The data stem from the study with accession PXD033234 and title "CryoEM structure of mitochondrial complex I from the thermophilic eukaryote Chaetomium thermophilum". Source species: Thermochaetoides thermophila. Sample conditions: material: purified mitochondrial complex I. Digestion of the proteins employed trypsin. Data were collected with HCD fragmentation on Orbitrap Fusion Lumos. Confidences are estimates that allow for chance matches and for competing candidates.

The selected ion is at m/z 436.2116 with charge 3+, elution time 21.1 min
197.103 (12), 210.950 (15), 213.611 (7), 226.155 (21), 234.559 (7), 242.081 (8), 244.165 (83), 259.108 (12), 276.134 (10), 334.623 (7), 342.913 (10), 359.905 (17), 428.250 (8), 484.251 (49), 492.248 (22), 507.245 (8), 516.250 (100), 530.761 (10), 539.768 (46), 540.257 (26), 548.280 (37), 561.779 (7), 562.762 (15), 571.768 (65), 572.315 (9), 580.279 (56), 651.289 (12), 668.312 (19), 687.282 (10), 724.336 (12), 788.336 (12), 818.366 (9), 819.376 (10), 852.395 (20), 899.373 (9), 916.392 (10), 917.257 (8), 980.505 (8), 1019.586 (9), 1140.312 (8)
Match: FQGRPNDM[Oxidation]TPK
Posterior probability: 99%
Modifications: oxidation on M8; Matched intensity: 58%; Backbone bonds with an ion: 5 of 10; Protein: Holocytochrome c-type synthase (CTHT_0046440, G0S9M6); Protein positions: 227-237; Residues whose order the peaks leave open: G3-R4, P5-D7, M8-T9, P10-K11
Assignments: 226.155 is y_2-H2O; 244.165 is y_2; 259.108 is b_2-NH3; 276.134 is b_2; 428.250 is y_4-CH4SO; 484.251 is y_9-CH4SO++; 492.248 is y_4; 507.245 is y_9-H2O++; 516.250 is y_9++; 548.280 is y_10-CH4SO++; 571.768 is y_10-NH3++; 580.279 is y_10++; 818.366 is y_7